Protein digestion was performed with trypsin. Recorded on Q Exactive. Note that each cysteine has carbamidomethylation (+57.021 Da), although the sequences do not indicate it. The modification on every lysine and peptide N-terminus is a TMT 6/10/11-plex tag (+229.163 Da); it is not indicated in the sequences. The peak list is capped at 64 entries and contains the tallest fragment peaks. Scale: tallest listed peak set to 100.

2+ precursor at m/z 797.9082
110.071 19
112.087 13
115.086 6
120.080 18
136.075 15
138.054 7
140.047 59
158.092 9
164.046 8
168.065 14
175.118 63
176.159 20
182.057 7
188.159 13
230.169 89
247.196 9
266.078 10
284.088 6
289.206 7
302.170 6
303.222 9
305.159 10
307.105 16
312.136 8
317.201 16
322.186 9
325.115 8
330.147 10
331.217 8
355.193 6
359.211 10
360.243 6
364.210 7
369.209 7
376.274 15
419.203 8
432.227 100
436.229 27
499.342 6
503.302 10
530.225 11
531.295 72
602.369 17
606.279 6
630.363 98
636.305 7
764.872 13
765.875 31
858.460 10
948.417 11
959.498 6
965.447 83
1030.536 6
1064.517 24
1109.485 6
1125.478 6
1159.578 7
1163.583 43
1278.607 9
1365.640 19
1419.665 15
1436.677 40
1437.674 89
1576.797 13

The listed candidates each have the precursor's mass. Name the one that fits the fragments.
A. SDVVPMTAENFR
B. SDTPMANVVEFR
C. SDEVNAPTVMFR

Best fit: A
Matching the b and y ions to the spectrum gives 16 for A, 6 for B and 6 for C.

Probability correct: 99%
Interpreted peaks:
* 112.09 = imm R-NH3
* 120.08 = imm F
* 158.09 = y(1)-NH3
* 175.12 = y(1)
* 230.17 = intact tag
* 289.21 = a(1)
* 305.16 = y(2)-NH3
* 312.14 = int. PMT-H2O
* 317.20 = b(1)
* 322.19 = y(2)
* 330.15 = int. PMT
* 419.20 = y(3)-NH3
* 432.23 = b(2)
* 436.23 = y(3)
* 503.30 = a(3)
* 530.23 = int. PMTAE
* 531.30 = b(3)
* 602.37 = a(4)
* 630.36 = b(4)
* 636.31 = y(5)
* 858.46 = b(6)
* 948.42 = y(8)-NH3
* 959.50 = b(7)
* 965.45 = y(8)
* 1030.54 = b(8)
* 1064.52 = y(9)
* 1159.58 = b(9)
* 1163.58 = y(10)
* 1278.61 = y(11)